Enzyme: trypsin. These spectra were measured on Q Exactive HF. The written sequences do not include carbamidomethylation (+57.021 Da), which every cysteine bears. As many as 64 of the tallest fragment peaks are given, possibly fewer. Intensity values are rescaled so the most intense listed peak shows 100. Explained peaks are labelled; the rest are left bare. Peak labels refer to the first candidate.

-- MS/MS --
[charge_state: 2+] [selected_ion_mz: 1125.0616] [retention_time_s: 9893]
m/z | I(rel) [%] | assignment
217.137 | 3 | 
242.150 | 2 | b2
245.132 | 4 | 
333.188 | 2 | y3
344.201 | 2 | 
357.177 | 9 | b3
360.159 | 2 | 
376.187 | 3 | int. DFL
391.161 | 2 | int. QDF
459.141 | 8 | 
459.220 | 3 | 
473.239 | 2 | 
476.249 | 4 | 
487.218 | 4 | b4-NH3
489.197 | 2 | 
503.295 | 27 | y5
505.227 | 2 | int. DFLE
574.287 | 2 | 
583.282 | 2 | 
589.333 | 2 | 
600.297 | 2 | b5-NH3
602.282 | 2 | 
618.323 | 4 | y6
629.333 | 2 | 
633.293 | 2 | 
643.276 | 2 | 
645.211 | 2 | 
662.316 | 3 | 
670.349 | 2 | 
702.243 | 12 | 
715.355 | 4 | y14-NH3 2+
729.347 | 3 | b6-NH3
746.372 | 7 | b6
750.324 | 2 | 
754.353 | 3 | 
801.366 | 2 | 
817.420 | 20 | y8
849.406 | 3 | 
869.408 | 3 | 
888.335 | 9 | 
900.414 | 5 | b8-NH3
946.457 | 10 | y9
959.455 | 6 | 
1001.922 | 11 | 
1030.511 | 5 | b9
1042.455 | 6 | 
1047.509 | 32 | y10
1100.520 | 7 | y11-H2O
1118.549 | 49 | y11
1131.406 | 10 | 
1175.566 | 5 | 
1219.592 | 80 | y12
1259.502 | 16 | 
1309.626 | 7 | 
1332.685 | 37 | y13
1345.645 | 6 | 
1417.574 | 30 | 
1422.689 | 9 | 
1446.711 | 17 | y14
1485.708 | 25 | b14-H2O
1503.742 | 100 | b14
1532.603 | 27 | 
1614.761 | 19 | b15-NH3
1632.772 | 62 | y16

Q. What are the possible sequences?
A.
  LQDFLEGNLTATEAQDGLGTR | very strong, 99%